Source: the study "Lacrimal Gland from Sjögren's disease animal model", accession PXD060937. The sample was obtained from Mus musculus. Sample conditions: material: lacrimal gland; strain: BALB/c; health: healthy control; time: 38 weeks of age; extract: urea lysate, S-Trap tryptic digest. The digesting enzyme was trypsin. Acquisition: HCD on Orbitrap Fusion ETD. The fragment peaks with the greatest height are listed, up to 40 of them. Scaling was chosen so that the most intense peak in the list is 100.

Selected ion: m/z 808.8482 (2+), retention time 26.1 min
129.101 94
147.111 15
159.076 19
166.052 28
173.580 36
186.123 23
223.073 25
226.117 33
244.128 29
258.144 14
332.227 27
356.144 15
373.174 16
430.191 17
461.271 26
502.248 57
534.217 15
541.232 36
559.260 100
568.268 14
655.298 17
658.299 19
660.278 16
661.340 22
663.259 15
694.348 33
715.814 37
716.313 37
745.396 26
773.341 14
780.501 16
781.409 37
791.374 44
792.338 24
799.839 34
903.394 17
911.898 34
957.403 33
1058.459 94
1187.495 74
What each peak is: y1 147.111 | y3 332.227 | y4 461.271 | y6 661.340 | y8 957.403 | y9 1058.459 | y10 1187.495 | y11(2+) 658.299 | y12(2+) 715.814 | b4 430.191 | b6 660.278 | y1-H2O 129.101 | a2 159.076 | prec-H2O(2+) 799.839 | y12(2+)+i 716.313
Candidate sequences:
1. ADDKETC(mmts)FAEEGKK (confidence 99%)
Theoretical neutral mass: 1615.6858 Da | Mass error: -2.4 ppm | Protein match: Albumin (ALB, P02768) | Location: 585-598 | Taxon: Homo sapiens | Residues whose order the peaks leave open: A1-D2, C7-F8, A9-E10, G12-K13